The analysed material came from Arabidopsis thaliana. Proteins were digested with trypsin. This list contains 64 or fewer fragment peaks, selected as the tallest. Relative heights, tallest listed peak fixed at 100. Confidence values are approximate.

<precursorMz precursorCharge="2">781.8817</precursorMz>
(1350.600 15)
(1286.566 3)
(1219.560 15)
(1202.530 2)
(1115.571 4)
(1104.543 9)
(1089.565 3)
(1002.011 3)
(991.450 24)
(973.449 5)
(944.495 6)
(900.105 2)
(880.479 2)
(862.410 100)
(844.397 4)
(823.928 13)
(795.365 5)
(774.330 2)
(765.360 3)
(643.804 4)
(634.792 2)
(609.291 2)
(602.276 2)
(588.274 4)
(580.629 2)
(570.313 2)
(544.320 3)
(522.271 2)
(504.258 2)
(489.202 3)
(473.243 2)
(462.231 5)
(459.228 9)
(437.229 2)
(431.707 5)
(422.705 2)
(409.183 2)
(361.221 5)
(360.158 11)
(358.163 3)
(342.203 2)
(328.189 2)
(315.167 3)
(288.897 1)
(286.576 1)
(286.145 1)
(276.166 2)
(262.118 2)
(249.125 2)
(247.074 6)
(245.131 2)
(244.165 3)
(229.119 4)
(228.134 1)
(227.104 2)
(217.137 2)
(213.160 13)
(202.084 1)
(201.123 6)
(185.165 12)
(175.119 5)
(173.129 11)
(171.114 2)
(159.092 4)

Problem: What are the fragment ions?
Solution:
mz,ion
175.119,y1 +R
361.221,y3 +SV
765.360,y7
862.410,y8 +P
431.707,y8++
991.450,y9 +E
1104.543,y10 +L
1219.560,y11 +D
1350.600,y12 +M
213.160,b2 +VL
459.228,b4 +MD
1202.530,b11
844.397,y8-H2O
422.705,y8-H2O++
973.449,y9-H2O
185.165,a2
201.123,internal DL-CO
217.137,internal LM-CO
227.104,internal EP
229.119,internal DL
245.131,internal LM
247.074,internal MD
358.163,internal DLE
360.158,internal LMD
473.243,internal LMDL
489.202,internal MDLE

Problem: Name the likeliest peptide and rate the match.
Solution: VLMDLEPGTMDSVR [confident, 99%]

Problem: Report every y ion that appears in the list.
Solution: y1, y3, y7, y8, y9, y10, y11 and y12.

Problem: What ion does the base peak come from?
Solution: m/z 862.410 is identified as y8, representing the last 8 residues (PGTMDSVR), charge 1+.

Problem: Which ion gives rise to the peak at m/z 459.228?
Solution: m/z 459.228 is due to b4, that is, the first 4 residues (VLMD), charge 1+.